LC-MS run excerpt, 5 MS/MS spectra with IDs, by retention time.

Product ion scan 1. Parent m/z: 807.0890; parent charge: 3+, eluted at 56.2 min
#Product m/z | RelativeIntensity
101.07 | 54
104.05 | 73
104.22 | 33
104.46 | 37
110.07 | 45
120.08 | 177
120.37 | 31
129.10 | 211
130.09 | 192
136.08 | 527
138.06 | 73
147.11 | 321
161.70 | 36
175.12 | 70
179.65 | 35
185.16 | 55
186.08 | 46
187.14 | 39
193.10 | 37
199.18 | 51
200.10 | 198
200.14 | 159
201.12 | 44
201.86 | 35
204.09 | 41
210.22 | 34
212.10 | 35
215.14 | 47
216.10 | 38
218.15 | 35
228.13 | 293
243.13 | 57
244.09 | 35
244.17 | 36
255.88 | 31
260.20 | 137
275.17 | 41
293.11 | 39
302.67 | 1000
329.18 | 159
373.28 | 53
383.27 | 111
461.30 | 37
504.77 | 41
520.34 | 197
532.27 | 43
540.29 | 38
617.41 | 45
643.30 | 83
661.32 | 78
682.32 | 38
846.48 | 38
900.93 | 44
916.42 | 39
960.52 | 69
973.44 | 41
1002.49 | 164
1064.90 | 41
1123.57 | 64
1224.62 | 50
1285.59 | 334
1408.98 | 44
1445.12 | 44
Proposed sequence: IIRHPNYNANTYNNDIMLIK as its M+2 isotope
Match confidence: 0.95
Elemental formula: C107H169N31O31S
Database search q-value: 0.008
Fragment ions: 104.05 is Imm-M, 110.07 is Imm-H, 129.10 is y1-H2O, 130.09 is y1-NH3, 136.08 is Imm-Y, 147.11 is y1, 187.14 is y3 2+, 199.18 is a2, 260.20 is y2, 373.28 is y3, 383.27 is b3, 504.77 is b8 2+, 520.34 is b4, 540.29 is b9 2+, 617.41 is y5, 661.32 is y11-NH3 2+, 846.48 is y7, 900.93 is b15 2+, 960.52 is y8, 1123.57 is y9, 1224.62 is y10

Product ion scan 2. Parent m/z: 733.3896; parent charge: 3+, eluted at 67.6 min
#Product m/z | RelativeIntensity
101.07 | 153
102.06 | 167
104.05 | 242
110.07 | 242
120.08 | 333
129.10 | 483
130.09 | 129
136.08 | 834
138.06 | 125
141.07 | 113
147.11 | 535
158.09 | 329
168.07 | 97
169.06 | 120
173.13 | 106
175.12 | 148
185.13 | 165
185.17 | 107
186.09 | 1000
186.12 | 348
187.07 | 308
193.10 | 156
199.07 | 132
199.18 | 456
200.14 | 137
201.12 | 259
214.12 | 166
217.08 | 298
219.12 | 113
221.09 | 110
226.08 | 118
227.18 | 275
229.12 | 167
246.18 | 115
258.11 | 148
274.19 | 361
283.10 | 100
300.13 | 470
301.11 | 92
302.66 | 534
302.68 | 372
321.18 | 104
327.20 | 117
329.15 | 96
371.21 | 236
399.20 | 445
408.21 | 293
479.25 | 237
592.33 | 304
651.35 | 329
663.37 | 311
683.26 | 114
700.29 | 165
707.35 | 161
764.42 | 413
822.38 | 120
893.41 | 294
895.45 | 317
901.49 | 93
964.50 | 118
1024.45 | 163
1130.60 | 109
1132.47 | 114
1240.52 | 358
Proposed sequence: NANVIAGEAGGITQHIGAYNVK as its M+1 isotope
Match confidence: 0.90
Elemental formula: C95H153N29O31
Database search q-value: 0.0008
Fragment ions: 101.07 is Imm-Q, 102.06 is Imm-E, 110.07 is Imm-H, 129.10 is y1-H2O, 130.09 is y1-NH3, 136.08 is Imm-Y, 147.11 is y1, 158.09 is a2, 169.06 is b2-NH3, 186.09 is b2, 246.18 is y2, 258.11 is int. AGE, 283.10 is b3-NH3, 300.13 is b3, 327.20 is int. NVI, 329.15 is int. AGEA, 371.21 is a4, 399.20 is b4, 651.35 is y6, 901.49 is y8, 1130.60 is y10

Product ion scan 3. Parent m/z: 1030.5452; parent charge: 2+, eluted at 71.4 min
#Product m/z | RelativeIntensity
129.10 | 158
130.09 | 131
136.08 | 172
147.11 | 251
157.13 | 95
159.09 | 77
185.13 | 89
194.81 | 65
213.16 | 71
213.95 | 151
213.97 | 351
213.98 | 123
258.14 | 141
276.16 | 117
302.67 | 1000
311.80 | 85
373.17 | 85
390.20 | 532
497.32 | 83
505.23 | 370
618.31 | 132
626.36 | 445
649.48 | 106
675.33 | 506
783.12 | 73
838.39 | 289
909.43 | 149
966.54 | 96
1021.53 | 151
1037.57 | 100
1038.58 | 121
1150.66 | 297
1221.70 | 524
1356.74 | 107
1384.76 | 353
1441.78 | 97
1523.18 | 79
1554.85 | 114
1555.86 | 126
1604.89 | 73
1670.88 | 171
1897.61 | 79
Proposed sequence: RIINEPTAAALAYGLDNEK as its M+1 isotope
Match confidence: 0.99
Elemental formula: C90H147N25O30
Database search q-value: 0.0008
Fragment ions: 129.10 is y1-H2O, 130.09 is y1-NH3, 136.08 is Imm-Y, 147.11 is y1, 157.13 is int. AL-CO, 185.13 is int. AL, 258.14 is y2-H2O, 276.16 is y2, 373.17 is y3-NH3, 390.20 is y3, 497.32 is b4, 505.23 is y4, 618.31 is y5, 626.36 is b5, 675.33 is y6, 838.39 is y7, 909.43 is y8, 966.54 is b9, 1021.53 is precursor-NH3 2+, 1037.57 is b10, 1038.58 is b10 iso1, 1150.66 is b11, 1221.70 is b12, 1384.76 is b13, 1441.78 is b14, 1554.85 is b15, 1555.86 is b15 iso1

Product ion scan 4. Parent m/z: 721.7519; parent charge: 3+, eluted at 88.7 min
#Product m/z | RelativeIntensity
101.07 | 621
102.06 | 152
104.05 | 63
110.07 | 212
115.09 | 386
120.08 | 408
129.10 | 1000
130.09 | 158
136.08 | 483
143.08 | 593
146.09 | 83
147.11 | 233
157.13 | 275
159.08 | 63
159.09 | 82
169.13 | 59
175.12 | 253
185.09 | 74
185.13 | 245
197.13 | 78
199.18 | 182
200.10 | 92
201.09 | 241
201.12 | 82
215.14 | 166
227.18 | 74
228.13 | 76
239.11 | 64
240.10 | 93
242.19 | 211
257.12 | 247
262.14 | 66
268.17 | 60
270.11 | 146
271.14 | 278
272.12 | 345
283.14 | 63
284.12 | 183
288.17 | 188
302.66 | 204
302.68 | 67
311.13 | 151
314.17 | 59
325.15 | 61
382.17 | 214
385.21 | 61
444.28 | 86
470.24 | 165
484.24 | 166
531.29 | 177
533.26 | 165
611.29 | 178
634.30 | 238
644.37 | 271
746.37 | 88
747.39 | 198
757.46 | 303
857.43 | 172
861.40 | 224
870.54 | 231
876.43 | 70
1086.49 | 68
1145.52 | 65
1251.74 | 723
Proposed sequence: AAQQAAELKPGQVLLLENLR as its M+1 isotope
Match confidence: 0.90
Elemental formula: C95H164N28O29
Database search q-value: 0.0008
Fragment ions: 101.07 is Imm-Q, 102.06 is Imm-E, 115.09 is a2, 143.08 is b2, 175.12 is y1, 271.14 is b3, 272.12 is int. AAE, 283.14 is int. PGQ, 314.17 is int. AEL, 382.17 is b4-NH3, 385.21 is int. AAEL, 470.24 is b5, 531.29 is y4, 644.37 is y5, 757.46 is y6, 870.54 is y7, 1251.74 is y11

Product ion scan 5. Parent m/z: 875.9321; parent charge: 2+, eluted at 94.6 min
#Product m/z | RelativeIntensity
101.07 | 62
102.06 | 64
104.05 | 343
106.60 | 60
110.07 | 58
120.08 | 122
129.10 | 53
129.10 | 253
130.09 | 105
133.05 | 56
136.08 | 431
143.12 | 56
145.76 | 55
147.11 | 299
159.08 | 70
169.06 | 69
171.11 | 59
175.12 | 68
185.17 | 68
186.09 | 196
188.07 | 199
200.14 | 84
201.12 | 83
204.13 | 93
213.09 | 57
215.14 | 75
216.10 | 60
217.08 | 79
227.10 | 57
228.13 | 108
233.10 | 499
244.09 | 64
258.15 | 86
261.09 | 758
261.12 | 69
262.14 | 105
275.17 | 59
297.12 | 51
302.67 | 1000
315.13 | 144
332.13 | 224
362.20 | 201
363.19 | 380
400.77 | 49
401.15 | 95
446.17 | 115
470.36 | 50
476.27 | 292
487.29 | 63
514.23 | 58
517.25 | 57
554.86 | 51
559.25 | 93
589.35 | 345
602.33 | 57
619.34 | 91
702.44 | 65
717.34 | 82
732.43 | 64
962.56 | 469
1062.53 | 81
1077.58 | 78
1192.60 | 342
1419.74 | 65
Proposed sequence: MEANLDN[Deamidated]PYILITDK
Match confidence: 0.99
Elemental formula: C77H123N17O27S
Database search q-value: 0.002
Fragment ions: 102.06 is Imm-E, 104.05 is Imm-M, 129.10 is y1-H2O, 130.09 is y1-NH3, 136.08 is Imm-Y, 147.11 is y1, 186.09 is int. AN, 200.14 is int. NL-CO, 213.09 is int. N[Deamidated]P, 215.14 is int. IT, 217.08 is int. TD, 228.13 is int. NL, 233.10 is a2, 261.09 is b2, 261.12 is int. PY, 262.14 is y2, 297.12 is int. EAN-H2O, 315.13 is int. EAN, 332.13 is b3, 363.19 is y3, 446.17 is b4, 476.27 is y4, 487.29 is int. PYIL, 559.25 is b5, 589.35 is y5, 702.44 is y6, 962.56 is y8, 1077.58 is y9, 1192.60 is y10, 1419.74 is y12

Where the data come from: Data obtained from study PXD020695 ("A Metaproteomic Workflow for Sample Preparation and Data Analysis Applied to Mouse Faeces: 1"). The sample: organism: mouse gut metagenome; material: faeces. Proteolytic enzyme: trypsin. Mass spectrometer Q Exactive HF, fragmentation HCD.